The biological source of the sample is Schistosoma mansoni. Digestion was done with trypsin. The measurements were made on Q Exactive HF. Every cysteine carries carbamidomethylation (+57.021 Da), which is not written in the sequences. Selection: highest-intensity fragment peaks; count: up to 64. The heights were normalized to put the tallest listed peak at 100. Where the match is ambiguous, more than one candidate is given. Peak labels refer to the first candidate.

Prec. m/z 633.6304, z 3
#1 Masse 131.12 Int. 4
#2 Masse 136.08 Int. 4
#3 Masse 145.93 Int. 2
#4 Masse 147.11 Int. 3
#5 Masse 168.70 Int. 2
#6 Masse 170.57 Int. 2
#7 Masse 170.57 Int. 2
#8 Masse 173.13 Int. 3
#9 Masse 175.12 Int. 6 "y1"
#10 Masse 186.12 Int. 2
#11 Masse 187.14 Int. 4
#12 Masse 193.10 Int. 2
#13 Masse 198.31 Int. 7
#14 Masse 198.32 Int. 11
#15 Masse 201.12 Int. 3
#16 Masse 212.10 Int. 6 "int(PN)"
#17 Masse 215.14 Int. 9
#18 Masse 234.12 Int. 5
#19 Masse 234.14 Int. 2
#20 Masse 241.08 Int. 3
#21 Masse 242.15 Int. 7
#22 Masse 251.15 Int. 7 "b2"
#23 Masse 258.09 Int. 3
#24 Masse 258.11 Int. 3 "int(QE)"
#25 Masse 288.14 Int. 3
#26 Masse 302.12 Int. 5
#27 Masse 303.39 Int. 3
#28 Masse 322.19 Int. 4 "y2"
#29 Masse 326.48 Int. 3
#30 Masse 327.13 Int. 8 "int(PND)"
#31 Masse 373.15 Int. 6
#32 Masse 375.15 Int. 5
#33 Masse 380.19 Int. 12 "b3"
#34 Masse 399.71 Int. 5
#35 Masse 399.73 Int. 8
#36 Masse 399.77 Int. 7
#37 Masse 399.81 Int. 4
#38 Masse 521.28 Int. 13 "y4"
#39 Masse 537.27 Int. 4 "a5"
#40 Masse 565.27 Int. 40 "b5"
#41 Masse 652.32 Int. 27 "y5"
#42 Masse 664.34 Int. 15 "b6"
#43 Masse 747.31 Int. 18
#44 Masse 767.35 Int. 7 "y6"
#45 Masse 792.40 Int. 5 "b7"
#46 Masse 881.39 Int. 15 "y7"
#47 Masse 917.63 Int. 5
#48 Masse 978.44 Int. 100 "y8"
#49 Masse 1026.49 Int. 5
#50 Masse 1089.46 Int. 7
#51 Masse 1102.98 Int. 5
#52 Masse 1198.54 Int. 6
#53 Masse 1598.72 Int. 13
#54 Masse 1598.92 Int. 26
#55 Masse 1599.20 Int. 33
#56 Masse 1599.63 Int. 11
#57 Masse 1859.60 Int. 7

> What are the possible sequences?
IHEANVQEPNDMAQFR
Confidence: very strong

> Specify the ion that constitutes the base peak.
m/z 978.44, ion y8, the last 8 residues (PNDMAQFR), charge 1+.

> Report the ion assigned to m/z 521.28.
m/z 521.28, ion y4, the last 4 residues (AQFR), charge 1+.

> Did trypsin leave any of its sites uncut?
No site was missed.